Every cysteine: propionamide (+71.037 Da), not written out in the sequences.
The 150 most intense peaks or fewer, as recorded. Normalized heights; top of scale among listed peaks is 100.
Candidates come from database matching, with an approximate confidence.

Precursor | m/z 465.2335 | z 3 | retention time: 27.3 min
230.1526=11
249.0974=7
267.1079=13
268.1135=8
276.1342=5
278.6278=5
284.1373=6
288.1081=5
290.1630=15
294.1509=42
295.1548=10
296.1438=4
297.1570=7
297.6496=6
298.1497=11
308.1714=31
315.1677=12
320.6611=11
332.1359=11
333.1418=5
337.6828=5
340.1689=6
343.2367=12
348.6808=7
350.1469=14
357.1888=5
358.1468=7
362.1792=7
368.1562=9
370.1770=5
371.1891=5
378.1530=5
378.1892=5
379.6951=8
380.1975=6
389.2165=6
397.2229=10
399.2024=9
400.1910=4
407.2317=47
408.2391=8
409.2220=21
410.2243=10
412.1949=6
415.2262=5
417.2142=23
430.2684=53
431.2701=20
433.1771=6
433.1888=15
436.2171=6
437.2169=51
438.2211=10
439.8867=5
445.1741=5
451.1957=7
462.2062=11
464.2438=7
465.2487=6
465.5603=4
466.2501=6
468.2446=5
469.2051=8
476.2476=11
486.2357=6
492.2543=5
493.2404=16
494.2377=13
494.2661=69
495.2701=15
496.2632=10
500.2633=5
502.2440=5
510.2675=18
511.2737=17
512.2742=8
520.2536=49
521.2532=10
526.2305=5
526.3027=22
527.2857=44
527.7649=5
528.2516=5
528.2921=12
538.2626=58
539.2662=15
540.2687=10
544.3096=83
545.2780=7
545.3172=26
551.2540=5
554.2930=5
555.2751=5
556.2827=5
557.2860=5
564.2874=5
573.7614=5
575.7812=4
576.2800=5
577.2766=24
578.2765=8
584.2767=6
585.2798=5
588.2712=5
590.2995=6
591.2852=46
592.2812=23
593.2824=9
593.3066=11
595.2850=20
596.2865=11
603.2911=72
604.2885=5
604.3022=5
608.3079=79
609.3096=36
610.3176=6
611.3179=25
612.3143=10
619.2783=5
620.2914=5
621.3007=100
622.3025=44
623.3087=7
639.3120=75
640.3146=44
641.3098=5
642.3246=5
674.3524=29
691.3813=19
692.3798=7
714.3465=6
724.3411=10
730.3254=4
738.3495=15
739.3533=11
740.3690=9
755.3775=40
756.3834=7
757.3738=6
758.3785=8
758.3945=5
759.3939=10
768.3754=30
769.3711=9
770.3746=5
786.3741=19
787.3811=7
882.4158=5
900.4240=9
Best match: GIHETTFNSIM[+15.9949]K - 99%
Precursor error: +5.7 ppm | Share of listed intensity explained: 67% | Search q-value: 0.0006 | Observed mass: 1392.679 Da | Order taken from the database: G1-H3, M11-K12
What each peak is: y2 294.1509; y3 407.2317; y4 494.2661; y5 608.3079; y6 755.3775; y6(2+) 378.1892; b3 308.1714; b4 437.2169; b5 538.2626; b6 639.3120; b7 786.3741; b8 900.4240; b9(2+) 494.2377; y2-CH4SO 230.1526; y3-CH4SO 343.2367; y4-CH4SO 430.2684; y4-H2O 476.2476; y5-CH4SO 544.3096; y5-H2O 590.2995; y5-NH3 591.2852; y5-NH3(2+) 296.1438; y6-CH4SO 691.3813; y6-NH3 738.3495; y10-H2O(2+) 603.2911; b3-H2O 290.1630; b5-H2O 520.2536; b6-H2O 621.3007; b7-H2O 768.3754; b8-H2O 882.4158; a4 409.2220; a5 510.2675; a6 611.3179; internal HE-H2O 249.0974; internal HE 267.1079; internal NSI-H2O 297.1570; internal NSI 315.1677; internal HET-H2O 350.1469; internal HET 368.1562; internal NSIM[+15.9949] 462.2062; internal HETT 469.2051; y2+i 295.1548; y3+i 408.2391; a4+i 410.2243; y4-CH4SO+i 431.2701; b4+i 438.2211; y4+i 495.2701; b5-H2O+i 521.2532; b5+i 539.2662; b5+2i 540.2687; y5-CH4SO+i 545.3172; y5+i 609.3096; y5+2i 610.3176; b6-H2O+i 622.3025; b6-H2O+2i 623.3087; b6+i 640.3146; y6-CH4SO+i 692.3798; y6-NH3+i 739.3533; y6+i 756.3834; b7+i 787.3811

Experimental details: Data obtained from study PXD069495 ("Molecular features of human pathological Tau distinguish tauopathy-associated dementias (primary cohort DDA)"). Taxonomy: Homo sapiens. Experimental condition: material: cerebral cortex; clinical group: Alzheimer disease; extract: sarkosyl-insoluble fraction. Cleaved with trypsin. The mass spectrometer used for acquisition was timsTOF Pro.